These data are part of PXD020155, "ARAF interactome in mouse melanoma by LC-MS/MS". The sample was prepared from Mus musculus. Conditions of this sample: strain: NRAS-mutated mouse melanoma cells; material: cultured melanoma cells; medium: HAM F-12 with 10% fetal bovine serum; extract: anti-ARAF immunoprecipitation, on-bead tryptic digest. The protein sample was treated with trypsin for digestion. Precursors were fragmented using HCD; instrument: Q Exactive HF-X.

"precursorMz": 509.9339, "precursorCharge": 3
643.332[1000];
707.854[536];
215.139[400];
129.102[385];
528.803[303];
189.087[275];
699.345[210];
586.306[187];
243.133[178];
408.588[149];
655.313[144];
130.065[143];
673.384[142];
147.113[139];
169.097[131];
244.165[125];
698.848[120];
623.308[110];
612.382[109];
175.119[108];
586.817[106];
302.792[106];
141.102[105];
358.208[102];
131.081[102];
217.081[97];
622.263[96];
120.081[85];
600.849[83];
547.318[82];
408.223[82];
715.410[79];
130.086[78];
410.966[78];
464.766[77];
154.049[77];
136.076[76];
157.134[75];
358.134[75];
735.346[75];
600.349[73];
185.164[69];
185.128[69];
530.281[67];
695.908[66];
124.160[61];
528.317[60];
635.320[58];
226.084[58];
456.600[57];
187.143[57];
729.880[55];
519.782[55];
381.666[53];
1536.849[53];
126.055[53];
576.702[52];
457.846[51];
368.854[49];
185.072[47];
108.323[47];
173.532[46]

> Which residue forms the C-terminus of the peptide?
Arginine, R.

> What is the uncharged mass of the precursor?
It comes to 1526.780 Da, via (m/z − 1.00728) × 3.

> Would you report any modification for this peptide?
No, none to report.

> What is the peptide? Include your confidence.
LENDQIENLRQR
Match confidence: 0.99

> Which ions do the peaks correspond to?
- 175.119: y1
- 215.139: a2
- 243.133: b2
- 358.134: internal NDQ
- 408.223: y6++
- 464.766: y7++
- 528.803: y8++
- 586.306: y9++
- 643.332: y10++
- 698.848: y11-H2O++
- 699.345: y11-NH3++
- 707.854: y11++

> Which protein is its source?
Methionine--tRNA ligase, cytoplasmic (Mars1, Q68FL6), residues 807 to 818.

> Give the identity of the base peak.
m/z 643.332 is identified as y10++, representing the last 10 residues (NDQIENLRQR), charge 2+.